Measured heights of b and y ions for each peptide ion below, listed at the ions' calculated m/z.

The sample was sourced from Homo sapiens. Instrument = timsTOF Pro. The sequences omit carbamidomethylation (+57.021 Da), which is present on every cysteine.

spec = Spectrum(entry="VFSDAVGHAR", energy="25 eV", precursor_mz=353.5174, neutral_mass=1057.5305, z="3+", productMz=[246.156, 363.188, 383.215, 406.704, 440.236, 539.305, 610.342, 725.369, 812.401, 813.389], intensity=[100, 63, 69, 53, 63, 64, 68, 33, 71, 65], annotation=["y2", "y7++", "y3", "y8++", "y4", "y5", "y6", "y7", "y8", "b8"])

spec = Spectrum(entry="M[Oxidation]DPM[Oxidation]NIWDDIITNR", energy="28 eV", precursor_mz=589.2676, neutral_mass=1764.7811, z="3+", productMz=[289.162, 503.294, 507.158, 616.378, 621.201, 731.405, 734.285, 846.432], intensity=[100, 77, 89, 58, 34, 55, 40, 50], annotation=["y2", "y4", "b4", "y5", "b5", "y6", "b6", "y7"])

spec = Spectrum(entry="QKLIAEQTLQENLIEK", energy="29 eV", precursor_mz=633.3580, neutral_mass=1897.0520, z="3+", productMz=[389.239, 437.237, 456.761, 493.779, 513.303, 544.303, 554.366, 616.366, 641.854, 683.409, 745.409, 873.468, 912.515, 986.552, 1025.599], intensity=[78, 100, 8, 80, 56, 73, 8, 45, 65, 67, 56, 100, 39, 63, 35], annotation=["y3", "y7++", "b8++", "y8++", "b9++", "y9++", "b5", "y5", "b11++", "b6", "y6", "y7", "b8", "y8", "b9"])

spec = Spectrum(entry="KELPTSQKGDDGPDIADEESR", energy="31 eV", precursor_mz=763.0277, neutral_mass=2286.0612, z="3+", productMz=[371.229, 542.785, 635.263, 706.300, 819.384, 910.401, 934.411, 958.927, 1013.466, 1031.464, 1079.990, 1084.563, 1088.485], intensity=[45, 100, 33, 24, 36, 36, 23, 31, 57, 14, 47, 19, 15], annotation=["b3", "b10++", "y5", "y6", "y7", "y17++", "y8", "y18++", "b19++", "y9", "y20++", "b10", "y10"])

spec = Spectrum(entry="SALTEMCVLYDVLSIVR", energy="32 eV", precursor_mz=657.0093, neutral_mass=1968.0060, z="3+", productMz=[474.303, 502.251, 587.388, 686.456, 793.322, 801.483, 964.546, 1005.474, 1077.630], intensity=[94, 61, 78, 85, 51, 100, 54, 49, 58], annotation=["y4", "b5", "y5", "y6", "b7", "y7", "y8", "b9", "y9"])

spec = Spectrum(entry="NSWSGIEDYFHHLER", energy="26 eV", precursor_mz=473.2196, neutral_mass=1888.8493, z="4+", productMz=[304.162, 346.185, 388.162, 417.246, 419.720, 501.251, 532.215, 554.305, 558.765, 623.286, 691.363, 751.855, 838.432, 1001.495, 1116.522], intensity=[51, 54, 80, 69, 97, 72, 37, 63, 73, 100, 64, 75, 43, 33, 17], annotation=["y2", "y5++", "b3", "y3", "y6++", "y7++", "b5", "y4", "y8++", "y9++", "y5", "y12++", "y6", "y7", "y8"])

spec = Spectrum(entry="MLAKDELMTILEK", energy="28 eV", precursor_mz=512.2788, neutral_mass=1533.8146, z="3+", productMz=[389.239, 502.324, 559.291, 603.371, 610.334, 645.852, 688.333, 702.394, 734.412, 801.417, 847.496, 976.538, 1091.565], intensity=[40, 44, 62, 62, 70, 100, 62, 59, 10, 33, 7, 40, 64], annotation=["y3", "y4", "b5", "y5", "y10++", "y11++", "b6", "y12++", "y6", "b7", "y7", "y8", "y9"])

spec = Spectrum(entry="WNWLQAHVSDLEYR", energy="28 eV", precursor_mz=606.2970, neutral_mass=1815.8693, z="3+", productMz=[301.130, 338.182, 467.225, 487.209, 509.751, 545.270, 580.309, 600.293, 609.299, 619.291, 665.841, 695.336, 758.881, 782.368, 815.902, 881.436, 936.448, 1018.495, 1089.532, 1217.591], intensity=[76, 30, 26, 47, 68, 54, 74, 42, 45, 27, 65, 100, 78, 49, 43, 39, 5, 37, 34, 17], annotation=["b2", "y2", "y3", "b3", "y8++", "y9++", "y4", "b4", "y10++", "b10++", "y11++", "y5", "y12++", "y6", "y13++", "y7", "b7", "y8", "y9", "y10"])

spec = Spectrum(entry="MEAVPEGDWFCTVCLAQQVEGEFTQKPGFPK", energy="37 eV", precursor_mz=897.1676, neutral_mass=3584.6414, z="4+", productMz=[332.127, 431.196, 528.249, 545.308, 657.291], intensity=[100, 65, 28, 57, 15], annotation=["b3", "b4", "b5", "y5", "b6"])